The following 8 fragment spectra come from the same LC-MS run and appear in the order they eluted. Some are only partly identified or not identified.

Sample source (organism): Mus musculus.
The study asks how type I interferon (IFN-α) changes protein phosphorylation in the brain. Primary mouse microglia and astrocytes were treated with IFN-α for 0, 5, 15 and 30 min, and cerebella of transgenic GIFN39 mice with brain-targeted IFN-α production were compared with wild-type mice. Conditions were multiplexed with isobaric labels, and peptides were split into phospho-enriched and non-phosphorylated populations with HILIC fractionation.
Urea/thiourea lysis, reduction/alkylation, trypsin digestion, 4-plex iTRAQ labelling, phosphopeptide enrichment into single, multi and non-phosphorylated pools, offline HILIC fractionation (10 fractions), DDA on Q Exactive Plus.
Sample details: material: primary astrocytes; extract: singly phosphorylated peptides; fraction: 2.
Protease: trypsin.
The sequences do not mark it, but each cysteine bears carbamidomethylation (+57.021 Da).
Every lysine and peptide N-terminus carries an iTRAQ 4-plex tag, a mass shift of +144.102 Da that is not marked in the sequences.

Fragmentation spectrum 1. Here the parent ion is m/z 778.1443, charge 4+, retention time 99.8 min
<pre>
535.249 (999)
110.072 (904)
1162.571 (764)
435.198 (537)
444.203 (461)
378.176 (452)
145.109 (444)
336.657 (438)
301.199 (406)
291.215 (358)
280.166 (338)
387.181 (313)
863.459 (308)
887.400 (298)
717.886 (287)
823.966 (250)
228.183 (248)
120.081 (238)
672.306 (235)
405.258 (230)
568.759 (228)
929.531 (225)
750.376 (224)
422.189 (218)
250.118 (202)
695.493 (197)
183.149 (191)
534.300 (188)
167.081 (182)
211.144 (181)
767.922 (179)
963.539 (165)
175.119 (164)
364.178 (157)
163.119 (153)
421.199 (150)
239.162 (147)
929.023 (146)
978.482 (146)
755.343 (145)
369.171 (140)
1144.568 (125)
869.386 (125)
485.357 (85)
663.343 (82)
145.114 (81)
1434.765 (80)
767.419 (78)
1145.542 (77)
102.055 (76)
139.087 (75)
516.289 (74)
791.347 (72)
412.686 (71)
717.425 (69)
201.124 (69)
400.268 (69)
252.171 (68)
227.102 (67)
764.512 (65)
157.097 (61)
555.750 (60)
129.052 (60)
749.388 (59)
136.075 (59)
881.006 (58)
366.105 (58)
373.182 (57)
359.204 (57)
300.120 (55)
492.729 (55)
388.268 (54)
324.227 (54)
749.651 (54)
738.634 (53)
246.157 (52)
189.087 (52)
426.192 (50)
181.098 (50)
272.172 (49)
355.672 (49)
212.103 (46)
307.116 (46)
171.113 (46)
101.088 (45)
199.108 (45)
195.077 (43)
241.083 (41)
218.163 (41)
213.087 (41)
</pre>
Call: TSSDHTNPTS(ph)PLLVKPSDLSEENK with an M+1 precursor
Match confidence: 95%
Calculated monoisotopic mass: 3107.5389 Da | Species: Mus musculus | Measured neutral mass: 3108.548 Da (M+1 peak) | Order taken from the database: S2-D4, T9-L12, P16-S17
Fragment matches: 102.055 (E immonium), 110.072 (H immonium), 145.109 (intact tag), 171.113 (int PT-28), 181.098 (int PT-18), 183.149 (int PL-28), 199.108 (int PT), 201.124 (int LS), 211.144 (int PL), 212.103 (int NP), 218.163 (a1), 246.157 (b1), 291.215 (y1), 300.120 (int PSD), 324.227 (int PLL), 336.657 (b5^2), 366.105 (int PTS(ph)), 378.176 (b6-18^2), 387.181 (b6^2), 405.258 (y2), 435.198 (b7-18^2), 444.203 (b7^2), 485.357 (int LVK), 492.729 (b8^2), 516.289 (y3-18), 534.300 (y3), 535.249 (b4), 663.343 (y4), 672.306 (b5), 695.493 (int PLLVK), 717.886 (y10^2), 750.376 (y5), 755.343 (b6-18), 767.419 (y11^2), 767.922 (y11^2 iso1), 823.966 (y12^2), 863.459 (y6), 869.386 (b7-18), 887.400 (b7), 963.539 (y15-98^2), 978.482 (y7), 1144.568 (y9-18), 1145.542 (y9-17), 1162.571 (y9), 1434.765 (y10)

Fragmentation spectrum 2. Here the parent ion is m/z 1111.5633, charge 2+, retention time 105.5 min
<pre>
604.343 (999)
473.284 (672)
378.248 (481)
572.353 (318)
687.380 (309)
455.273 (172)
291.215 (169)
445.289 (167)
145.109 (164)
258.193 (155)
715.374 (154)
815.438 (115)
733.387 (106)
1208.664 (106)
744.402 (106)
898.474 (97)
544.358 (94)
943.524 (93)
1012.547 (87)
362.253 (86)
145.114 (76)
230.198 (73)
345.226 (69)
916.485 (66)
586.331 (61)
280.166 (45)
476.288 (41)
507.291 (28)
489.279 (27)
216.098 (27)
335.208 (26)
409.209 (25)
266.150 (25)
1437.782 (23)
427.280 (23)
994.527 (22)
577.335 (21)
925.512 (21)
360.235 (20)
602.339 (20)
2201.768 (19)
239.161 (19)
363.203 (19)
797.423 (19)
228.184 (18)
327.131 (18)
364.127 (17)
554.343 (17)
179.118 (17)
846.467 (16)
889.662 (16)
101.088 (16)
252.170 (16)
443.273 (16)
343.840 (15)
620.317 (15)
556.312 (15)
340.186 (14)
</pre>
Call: LSQVN(deam)GATPVS(ph)PIEPESK
Match confidence: 90%
Calculated monoisotopic mass: 2221.1123 Da | Species: Mus musculus | Measured neutral mass: 2221.112 Da | Order taken from the database: P9-S11
Fragment matches: 145.109 (intact tag), 216.098 (int SQ), 230.198 (a1), 258.193 (b1), 291.215 (y1), 340.186 (int PIE), 345.226 (b2), 360.235 (y2-18), 364.127 (int PVS(ph)), 378.248 (y2), 445.289 (a3), 455.273 (b3-18), 473.284 (b3), 489.279 (y3-18), 507.291 (y3), 544.358 (a4), 554.343 (b4-18), 556.312 (y9-98^2), 572.353 (b4), 586.331 (y4-18), 604.343 (y4), 687.380 (b5), 715.374 (y5-18), 733.387 (y5), 744.402 (b6), 797.423 (b7-18), 815.438 (b7), 846.467 (y6), 898.474 (b8-18), 916.485 (b8), 925.512 (y7-18), 943.524 (y7), 1012.547 (y8-98), 1208.664 (y10-98), 1437.782 (y13-98)

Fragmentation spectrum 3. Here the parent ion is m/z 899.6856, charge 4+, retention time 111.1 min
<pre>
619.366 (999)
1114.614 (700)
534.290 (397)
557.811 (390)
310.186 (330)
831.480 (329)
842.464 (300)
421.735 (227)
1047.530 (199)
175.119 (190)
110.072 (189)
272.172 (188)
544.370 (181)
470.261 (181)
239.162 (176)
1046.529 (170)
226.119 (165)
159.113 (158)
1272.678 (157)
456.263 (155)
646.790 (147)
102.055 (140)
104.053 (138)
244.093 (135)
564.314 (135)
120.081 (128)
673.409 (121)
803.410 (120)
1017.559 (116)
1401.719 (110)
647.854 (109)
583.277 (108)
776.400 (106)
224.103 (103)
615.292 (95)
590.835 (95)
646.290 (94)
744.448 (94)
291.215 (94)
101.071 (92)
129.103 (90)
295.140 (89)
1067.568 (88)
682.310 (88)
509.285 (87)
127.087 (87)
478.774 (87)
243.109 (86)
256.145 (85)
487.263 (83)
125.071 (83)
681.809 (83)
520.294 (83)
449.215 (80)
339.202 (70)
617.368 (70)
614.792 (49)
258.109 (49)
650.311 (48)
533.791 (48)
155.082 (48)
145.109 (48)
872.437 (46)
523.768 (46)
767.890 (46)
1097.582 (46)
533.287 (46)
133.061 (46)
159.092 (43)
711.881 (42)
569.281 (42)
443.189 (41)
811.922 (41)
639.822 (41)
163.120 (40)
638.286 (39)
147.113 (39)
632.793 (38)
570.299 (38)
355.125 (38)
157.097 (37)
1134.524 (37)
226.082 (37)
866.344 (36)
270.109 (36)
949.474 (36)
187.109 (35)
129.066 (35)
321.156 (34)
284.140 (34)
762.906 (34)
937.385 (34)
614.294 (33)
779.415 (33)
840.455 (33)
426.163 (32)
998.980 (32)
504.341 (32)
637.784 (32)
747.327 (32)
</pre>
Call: SKDPGS(ph)PQLNQEAMADGVEGTPWSAEKPR with an M+1 precursor
Match confidence: 99%
Calculated monoisotopic mass: 3593.7187 Da | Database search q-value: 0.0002 | Species: Mus musculus | Measured neutral mass: 3594.713 Da (M+1 peak) | Order taken from the database: S1-K2, P4-Q8, N10-M14, A15-D16, G17-V18, G20-T21
Fragment matches: 101.071 (Q immonium), 102.055 (E immonium), 104.053 (M immonium), 127.087 (int PG-28), 129.103 (int GV-28), 145.109 (intact tag), 155.082 (int PG), 157.097 (int GV), 159.092 (W immonium), 175.119 (y1), 226.119 (int PQ), 243.109 (int NQ), 244.093 (int ADG), 256.145 (int PW-28), 258.109 (int QE), 270.109 (int DPG), 272.172 (y2), 284.140 (int PW), 310.186 (b3^2), 339.202 (int PQL), 421.735 (b6-98^2), 443.189 (int NQEA), 470.261 (b7-98^2), 504.341 (b2), 509.285 (y7^2), 534.290 (b8-98^2), 544.370 (y3), 557.811 (y8^2), 583.277 (b8^2), 590.835 (b9-98^2), 619.366 (b3), 639.822 (b9^2), 647.854 (b10-98^2), 673.409 (y4), 711.881 (b11-98^2), 744.448 (y5), 776.400 (b12-98^2), 779.415 (y13^2), 811.922 (b13-98^2), 831.480 (y6), 842.464 (b6-98), 872.437 (y15^2), 998.980 (b17-98^2), 1017.559 (y7), 1067.568 (b8-98), 1097.582 (y8-17), 1114.614 (y8), 1272.678 (y10), 1401.719 (y11)

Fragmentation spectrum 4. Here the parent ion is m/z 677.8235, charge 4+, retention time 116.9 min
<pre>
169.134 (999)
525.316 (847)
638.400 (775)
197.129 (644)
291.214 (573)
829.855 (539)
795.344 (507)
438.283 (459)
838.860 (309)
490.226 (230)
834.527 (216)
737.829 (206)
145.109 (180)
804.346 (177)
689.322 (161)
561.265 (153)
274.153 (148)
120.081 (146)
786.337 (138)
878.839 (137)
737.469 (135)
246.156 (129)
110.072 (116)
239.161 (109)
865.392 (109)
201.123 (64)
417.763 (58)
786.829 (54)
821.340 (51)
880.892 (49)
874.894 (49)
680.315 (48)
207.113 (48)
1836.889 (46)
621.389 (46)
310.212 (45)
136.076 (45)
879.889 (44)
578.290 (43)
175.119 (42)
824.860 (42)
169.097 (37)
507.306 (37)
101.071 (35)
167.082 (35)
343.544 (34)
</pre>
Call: ESEAQDS(ph)VSRGSDDSVPVISFK with an M+1 precursor
Match confidence: 50%
Other candidates: ESEAQDSVS(ph)RGSDDSVPVISFK with an M+1 precursor [30%]; ESEAQDSVSRGS(ph)DDSVPVISFK with an M+1 precursor [20%]
The doubt is over which residue is modified.
Species: Mus musculus | Measured neutral mass: 2707.265 Da (M+1 peak)
Fragment matches for the first candidate: 101.071 (Q immonium), 120.081 (F immonium), 145.109 (intact tag), 169.134 (int VP-28), 197.129 (int VP), 201.123 (int IS), 246.156 (a1), 274.153 (b1), 291.214 (y1), 310.212 (int PVI), 417.763 (y6^2), 438.283 (y2), 490.226 (b3), 507.306 (y3-18), 525.316 (y3), 561.265 (b4), 638.400 (y4), 680.315 (b12-98^2), 689.322 (b5), 737.469 (y5), 737.829 (b13-98^2), 786.337 (b6-18), 786.829 (b13^2), 795.344 (b14-98^2), 804.346 (b6), 834.527 (y6), 838.860 (b15-98^2), 878.839 (b15-18^2)

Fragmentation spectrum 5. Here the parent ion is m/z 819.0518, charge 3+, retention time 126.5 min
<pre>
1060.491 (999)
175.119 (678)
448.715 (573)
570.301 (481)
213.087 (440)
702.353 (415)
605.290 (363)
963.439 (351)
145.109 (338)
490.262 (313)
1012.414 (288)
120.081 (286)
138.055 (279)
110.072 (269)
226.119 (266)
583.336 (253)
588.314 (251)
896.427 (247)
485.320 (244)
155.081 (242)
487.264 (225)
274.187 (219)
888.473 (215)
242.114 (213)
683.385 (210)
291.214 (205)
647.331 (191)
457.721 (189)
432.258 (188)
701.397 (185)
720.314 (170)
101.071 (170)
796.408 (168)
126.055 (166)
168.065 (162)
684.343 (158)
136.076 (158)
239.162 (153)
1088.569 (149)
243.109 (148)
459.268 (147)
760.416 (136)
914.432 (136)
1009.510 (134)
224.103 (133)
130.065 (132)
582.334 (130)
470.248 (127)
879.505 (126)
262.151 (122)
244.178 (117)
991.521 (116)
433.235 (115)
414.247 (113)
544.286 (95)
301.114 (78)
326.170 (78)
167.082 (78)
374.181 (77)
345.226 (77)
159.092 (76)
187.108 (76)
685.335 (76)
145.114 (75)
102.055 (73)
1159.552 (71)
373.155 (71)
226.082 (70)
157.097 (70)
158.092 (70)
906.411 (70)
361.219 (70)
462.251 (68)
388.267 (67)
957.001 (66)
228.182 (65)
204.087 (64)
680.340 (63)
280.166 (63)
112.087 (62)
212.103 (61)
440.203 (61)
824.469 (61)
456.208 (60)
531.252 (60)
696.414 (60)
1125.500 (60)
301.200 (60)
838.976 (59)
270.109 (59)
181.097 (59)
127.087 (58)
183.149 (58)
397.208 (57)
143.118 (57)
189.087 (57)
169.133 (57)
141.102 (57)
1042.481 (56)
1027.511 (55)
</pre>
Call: SISS(ph)SNPDLAVVPGSVDDEVSR with an M+1 precursor
Match confidence: 50%
Other candidates: SISSS(ph)NPDLAVVPGSVDDEVSR with an M+1 precursor [45%]
The doubt is over which residue is modified.
Measured neutral mass: 2454.134 Da (M+1 peak)
Fragment matches for the first candidate: 102.055 (E immonium), 112.087 (R-17 immonium), 145.109 (intact tag), 158.092 (y1-17), 175.119 (y1), 224.103 (int PGS-18), 242.114 (int PGS), 262.151 (y2), 326.170 (int PDL), 345.226 (b2), 361.219 (y3), 397.208 (int PDLA), 414.247 (b3-18), 432.258 (b3), 456.208 (int PGSVD), 490.262 (y4), 588.314 (b5-98), 605.290 (y5), 702.353 (b6-98), 720.314 (y6), 906.411 (y8), 914.432 (b8-98), 963.439 (y9), 1012.414 (b8), 1027.511 (b9-98), 1042.481 (y10-18), 1060.491 (y10), 1125.500 (b9), 1159.552 (y11)

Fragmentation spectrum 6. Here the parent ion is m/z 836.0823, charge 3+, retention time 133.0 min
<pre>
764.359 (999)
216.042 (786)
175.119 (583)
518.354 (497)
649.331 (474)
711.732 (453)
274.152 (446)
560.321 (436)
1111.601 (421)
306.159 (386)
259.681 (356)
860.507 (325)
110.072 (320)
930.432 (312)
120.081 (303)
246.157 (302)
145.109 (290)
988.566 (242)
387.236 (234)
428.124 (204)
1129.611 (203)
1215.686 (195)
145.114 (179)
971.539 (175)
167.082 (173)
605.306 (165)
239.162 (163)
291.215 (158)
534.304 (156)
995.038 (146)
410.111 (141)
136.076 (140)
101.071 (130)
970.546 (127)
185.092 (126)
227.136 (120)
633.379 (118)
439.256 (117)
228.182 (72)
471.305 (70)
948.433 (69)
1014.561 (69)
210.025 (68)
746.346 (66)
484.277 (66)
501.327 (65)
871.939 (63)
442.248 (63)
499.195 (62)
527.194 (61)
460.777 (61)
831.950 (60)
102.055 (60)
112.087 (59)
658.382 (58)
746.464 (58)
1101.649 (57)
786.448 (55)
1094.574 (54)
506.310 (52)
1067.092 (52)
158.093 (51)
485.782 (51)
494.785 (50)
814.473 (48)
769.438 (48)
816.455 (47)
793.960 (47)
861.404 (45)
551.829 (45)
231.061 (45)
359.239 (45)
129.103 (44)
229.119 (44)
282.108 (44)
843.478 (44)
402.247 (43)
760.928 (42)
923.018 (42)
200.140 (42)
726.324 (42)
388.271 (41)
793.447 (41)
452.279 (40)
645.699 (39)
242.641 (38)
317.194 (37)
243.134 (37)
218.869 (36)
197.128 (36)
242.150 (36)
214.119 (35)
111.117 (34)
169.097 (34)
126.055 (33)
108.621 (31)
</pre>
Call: ELFDDPSY(ph)VNIQNLDKAR with an M+1 precursor
Match confidence: 75%
Other candidates: ELFDDPS(ph)YVNIQNLDKAR with an M+1 precursor [20%]
The doubt is over which residue is modified.
Species: Mus musculus | Measured neutral mass: 2505.225 Da (M+1 peak)
Fragment matches for the first candidate: 101.071 (Q immonium), 102.055 (E immonium), 112.087 (R-17 immonium), 120.081 (F immonium), 136.076 (Y immonium), 145.109 (intact tag), 158.093 (y1-17), 167.082 (int PS-18), 175.119 (y1), 185.092 (int PS), 214.119 (int VN), 216.042 (Y(ph) immonium), 229.119 (int LD), 231.061 (int DD), 242.150 (int IQ), 246.157 (y2), 259.681 (y3^2), 274.152 (b1), 317.194 (y4^2), 359.239 (a2), 387.236 (b2), 410.111 (int PSY(ph)-18), 428.124 (int PSY(ph)), 485.782 (y7-18^2), 494.785 (y7^2), 501.327 (y3-17), 506.310 (a3), 518.354 (y3), 527.194 (int PSY(ph)V), 534.304 (b3), 633.379 (y4), 649.331 (b4), 746.346 (b5-18), 746.464 (y5), 764.359 (b5), 843.478 (y6-17), 860.507 (y6), 861.404 (b6), 930.432 (b7-18), 970.546 (y7-18), 971.539 (y7-17), 988.566 (y7), 1101.649 (y8), 1215.686 (y9)

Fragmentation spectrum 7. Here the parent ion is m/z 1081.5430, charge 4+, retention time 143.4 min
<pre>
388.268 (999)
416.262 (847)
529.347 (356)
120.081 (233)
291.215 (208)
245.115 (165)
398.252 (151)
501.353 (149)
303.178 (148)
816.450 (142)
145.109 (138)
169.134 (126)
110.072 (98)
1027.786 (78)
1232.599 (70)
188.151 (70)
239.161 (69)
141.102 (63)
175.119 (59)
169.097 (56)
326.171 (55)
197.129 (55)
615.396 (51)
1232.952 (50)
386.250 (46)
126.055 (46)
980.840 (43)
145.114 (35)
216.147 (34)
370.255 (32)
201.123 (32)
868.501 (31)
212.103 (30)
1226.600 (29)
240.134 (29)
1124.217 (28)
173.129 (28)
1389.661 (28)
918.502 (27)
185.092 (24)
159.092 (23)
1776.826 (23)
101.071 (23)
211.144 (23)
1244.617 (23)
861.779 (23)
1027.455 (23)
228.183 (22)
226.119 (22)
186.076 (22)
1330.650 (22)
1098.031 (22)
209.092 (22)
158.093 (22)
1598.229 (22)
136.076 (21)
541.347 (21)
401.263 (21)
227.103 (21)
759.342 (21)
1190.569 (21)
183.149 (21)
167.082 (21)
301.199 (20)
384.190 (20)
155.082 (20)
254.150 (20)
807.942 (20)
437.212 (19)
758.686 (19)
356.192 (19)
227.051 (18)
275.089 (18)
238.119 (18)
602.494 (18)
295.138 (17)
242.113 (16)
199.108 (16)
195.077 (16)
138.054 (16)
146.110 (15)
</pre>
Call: ASLLPVETSQDLEDKMEGSFGS(ph)PSKQESSENLPK with an M+2 precursor
Match confidence: 35%
Other candidates: ASLLPVET(ph)SQDLEDKMEGSFGSPSKQESSENLPK with an M+2 precursor [30%]; ASLLPVETS(ph)QDLEDKMEGSFGSPSKQESSENLPK with an M+2 precursor [15%]; ASLLPVETSQDLEDKMEGS(ph)FGSPSKQESSENLPK with an M+2 precursor [10%]
The doubt is over which residue is modified.
Species: Mus musculus | Measured neutral mass: 4322.143 Da (M+2 peak)
Fragment matches for the first candidate: 101.071 (Q immonium), 120.081 (F immonium), 145.109 (intact tag), 146.110 (y1^2), 167.082 (int PS-18), 169.134 (int PV-28), 173.129 (int SL-28), 183.149 (int LP-28), 185.092 (int PS), 188.151 (a1), 197.129 (int PV), 201.123 (int SL), 211.144 (int LP), 216.147 (b1), 291.215 (y1), 303.178 (b2), 326.171 (int PVE), 370.255 (y2-18), 388.268 (y2), 398.252 (b3-18), 401.263 (int KQ), 416.262 (b3), 501.353 (y3), 529.347 (b4), 615.396 (y4), 816.450 (y12^2), 918.502 (y7)

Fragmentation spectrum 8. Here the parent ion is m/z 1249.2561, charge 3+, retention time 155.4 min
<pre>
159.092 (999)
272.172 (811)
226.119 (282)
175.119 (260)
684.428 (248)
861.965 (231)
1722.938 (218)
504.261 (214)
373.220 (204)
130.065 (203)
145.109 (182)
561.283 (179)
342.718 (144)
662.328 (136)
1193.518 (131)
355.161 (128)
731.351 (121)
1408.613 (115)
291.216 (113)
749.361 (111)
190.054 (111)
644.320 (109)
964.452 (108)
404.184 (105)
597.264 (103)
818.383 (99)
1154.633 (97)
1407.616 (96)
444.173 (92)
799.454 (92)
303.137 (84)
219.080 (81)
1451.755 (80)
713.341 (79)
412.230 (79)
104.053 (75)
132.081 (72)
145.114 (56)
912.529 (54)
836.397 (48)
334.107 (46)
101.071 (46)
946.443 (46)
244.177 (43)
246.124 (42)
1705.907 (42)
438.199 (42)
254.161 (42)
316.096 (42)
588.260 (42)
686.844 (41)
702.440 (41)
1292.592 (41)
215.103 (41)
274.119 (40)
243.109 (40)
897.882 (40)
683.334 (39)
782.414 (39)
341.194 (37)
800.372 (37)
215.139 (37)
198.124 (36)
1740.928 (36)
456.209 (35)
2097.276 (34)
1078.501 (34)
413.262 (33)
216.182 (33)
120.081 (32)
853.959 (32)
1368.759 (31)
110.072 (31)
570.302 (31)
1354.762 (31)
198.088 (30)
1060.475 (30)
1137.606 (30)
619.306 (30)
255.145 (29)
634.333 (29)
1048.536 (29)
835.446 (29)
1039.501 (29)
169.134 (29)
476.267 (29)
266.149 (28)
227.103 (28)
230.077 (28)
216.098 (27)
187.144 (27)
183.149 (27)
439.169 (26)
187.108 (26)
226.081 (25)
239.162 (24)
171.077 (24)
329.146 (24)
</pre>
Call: VEMGTSSQNDVDMSWIPQETLNQIN(deam)KAS(ph)PR with an M+1 precursor
Match confidence: 90%
Calculated monoisotopic mass: 3743.7416 Da | Species: Mus musculus | Measured neutral mass: 3744.746 Da (M+1 peak) | Order taken from the database: M13-A27
Fragment matches: 101.071 (Q immonium), 104.053 (M immonium), 145.109 (intact tag), 159.092 (W immonium), 175.119 (y1), 187.108 (int DV-28), 187.144 (int TL-28), 198.088 (int SQ-18), 198.124 (int PQ-28), 215.103 (int DV), 215.139 (int TL), 216.098 (int SQ), 216.182 (a1), 219.080 (int MS), 226.119 (int PQ), 230.077 (int ND), 243.109 (int QN), 244.177 (b1), 246.124 (int SW-28), 254.161 (y2-18), 255.145 (y2-17), 272.172 (y2), 274.119 (int SW), 316.096 (int DMS-18), 329.146 (int NDV), 334.107 (int DMS), 341.194 (y3-98), 342.718 (y5-98^2), 355.161 (int PQE), 373.220 (b2), 412.230 (y4-98), 439.169 (y3), 444.173 (int NDVD), 456.209 (int PQET), 476.267 (a3), 504.261 (b3), 561.283 (b4), 634.333 (a5), 644.320 (b5-18), 662.328 (b5), 683.334 (int PQETLN), 684.428 (y5-98), 731.351 (b6-18), 749.361 (b6), 799.454 (y6-98), 818.383 (b7-18), 836.397 (b7), 861.965 (y14-98^2), 912.529 (y7-98), 946.443 (b8-18), 964.452 (b8), 1060.475 (b9-18), 1078.501 (b9), 1154.633 (y9-98), 1193.518 (b10), 1292.592 (b11), 1368.759 (y11-98), 1407.616 (b12), 1408.613 (b12 iso1), 1722.938 (y14-98)